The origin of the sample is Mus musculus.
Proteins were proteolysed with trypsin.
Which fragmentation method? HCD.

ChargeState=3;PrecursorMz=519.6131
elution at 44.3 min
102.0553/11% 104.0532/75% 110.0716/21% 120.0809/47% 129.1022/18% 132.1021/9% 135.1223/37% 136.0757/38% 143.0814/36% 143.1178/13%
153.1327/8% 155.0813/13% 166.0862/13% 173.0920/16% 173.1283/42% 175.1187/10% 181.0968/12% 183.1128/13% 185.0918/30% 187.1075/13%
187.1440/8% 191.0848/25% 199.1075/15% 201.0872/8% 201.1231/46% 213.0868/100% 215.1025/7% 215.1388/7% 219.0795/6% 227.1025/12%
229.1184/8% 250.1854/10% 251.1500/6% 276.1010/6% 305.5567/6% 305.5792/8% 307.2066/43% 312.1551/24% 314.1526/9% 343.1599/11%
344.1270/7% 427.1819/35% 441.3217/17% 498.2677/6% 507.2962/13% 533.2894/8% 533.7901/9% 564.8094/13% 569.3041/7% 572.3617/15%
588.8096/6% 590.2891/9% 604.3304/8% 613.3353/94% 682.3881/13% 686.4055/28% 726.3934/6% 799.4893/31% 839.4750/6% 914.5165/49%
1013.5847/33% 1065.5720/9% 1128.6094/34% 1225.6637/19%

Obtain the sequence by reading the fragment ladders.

A precursor at m/z 519.6131 with charge 3+ means a neutral mass of 1555.817 Da.

y ladder from the C-terminus, baseline water + proton = 19.018:
y1 153.1327: +134.1149 = K(+6.02)
y2 250.1854: +97.0527 = P
y3 307.2066: +57.0212 = G
y4 441.3217: +134.1151 = K(+6.02)
y5 572.3617: +131.0400 = M
y6 686.4055: +114.0438 = N
y7 799.4893: +113.0838 = L/I
y8 914.5165: +115.0272 = D
y9 1013.5847: +99.0682 = V
y10 1128.6094: +115.0247 = D
y11 1225.6637: +97.0543 = P
From the last y ion up to MH+: 331.16 = an unresolved gap

Putting the steps together: <gap 331.16>PDVDLNMK[Label:13C(6)]GPK[Label:13C(6)]. This is not a full sequence. Leu and Ile weigh the same, so both are written L.

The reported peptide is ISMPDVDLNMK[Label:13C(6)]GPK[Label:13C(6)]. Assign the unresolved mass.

Gap 331.16 -> ISM (331.157)
Calculated mass 1555.814 Da; observed 1555.817 Da.

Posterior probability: 0.99
Ion assignments: Imm-M (104.05); y1-H2O (135.12); y1 (153.13); internal GP (155.08); a2 (173.13); b2-H2O (183.11); internal PD-CO (185.09); internal DV-CO (187.11); internal SM-CO (191.08); b2 (201.12); internal PD (213.09); internal DV (215.10); internal SM (219.08); internal DL (229.12); y2 (250.19); y3 (307.21); internal PDV (312.16); b3-H2O (314.15); internal DLN (343.16); internal MPD (344.13); internal PDVD (427.18); y4 (441.32); y9++ (507.30); y10++ (564.81); y5 (572.36); y11-H2O++ (604.33); y11++ (613.34); y6 (686.41); y7 (799.49); y8 (914.52); y9 (1013.58); y10 (1128.61); y11 (1225.66)